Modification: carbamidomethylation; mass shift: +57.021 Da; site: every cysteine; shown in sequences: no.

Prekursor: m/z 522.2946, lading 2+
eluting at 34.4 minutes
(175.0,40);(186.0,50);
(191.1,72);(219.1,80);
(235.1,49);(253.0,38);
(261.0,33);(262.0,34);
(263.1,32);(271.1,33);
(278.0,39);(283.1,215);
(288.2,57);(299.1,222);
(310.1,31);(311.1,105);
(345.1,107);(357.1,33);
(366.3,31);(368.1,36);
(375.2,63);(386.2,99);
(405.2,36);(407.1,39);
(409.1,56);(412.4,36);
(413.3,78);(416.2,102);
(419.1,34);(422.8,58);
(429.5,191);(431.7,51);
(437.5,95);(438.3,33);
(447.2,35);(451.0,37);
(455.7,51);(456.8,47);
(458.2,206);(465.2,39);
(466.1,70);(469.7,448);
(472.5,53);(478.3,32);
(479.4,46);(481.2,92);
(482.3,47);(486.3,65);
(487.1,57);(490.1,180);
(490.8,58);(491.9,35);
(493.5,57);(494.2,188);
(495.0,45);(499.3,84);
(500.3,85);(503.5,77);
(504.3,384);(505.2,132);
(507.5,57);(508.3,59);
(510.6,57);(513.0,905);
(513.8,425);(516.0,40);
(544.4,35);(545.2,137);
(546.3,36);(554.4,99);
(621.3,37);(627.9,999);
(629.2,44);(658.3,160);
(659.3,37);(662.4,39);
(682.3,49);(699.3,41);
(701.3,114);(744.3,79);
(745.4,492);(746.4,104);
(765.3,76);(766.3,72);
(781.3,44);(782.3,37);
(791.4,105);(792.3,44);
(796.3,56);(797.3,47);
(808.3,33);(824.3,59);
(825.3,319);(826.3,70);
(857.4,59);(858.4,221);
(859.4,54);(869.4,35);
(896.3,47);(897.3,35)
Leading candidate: NALSLQ(+0.98)AGLR
Confidence in the match: 99%
Mods: deamidation on Q6; Elemental formula: C44H78N14O15; Calculated monoisotopic mass: 1042.5771 Da; Error: -2.4 ppm; Backbone bonds with an ion: 8 of 9; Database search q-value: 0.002; Observed mass: 1042.575 Da; Order taken from the database: N1-A2
Fragment matches: p-H2O²⁺ at 513.0; y7 at 745.4; b3 at 299.1; y8 at 858.4; y6 at 658.3; y5 at 545.2; y3 at 345.1; y7 13C at 746.4; y4 at 416.2; b4 at 386.2; b5-H2O at 481.2; b5 at 499.3; y2 at 288.2; y8 13C at 859.4; b2 at 186.0; b7-NH3 at 682.3; b7 at 699.3; y1 at 175.0; y6 13C at 659.3; y5 13C at 546.3; b4-H2O at 368.1; b9 at 869.4

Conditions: Recorded for this sample: run type: standard; material: synthetic tryptic peptide pool. The instrument was Orbitrap Fusion ETD, and the fragmentation method was CID. Low-resolution MS/MS; allow 0.5 m/z on fragment masses. The peptides are synthetic standards.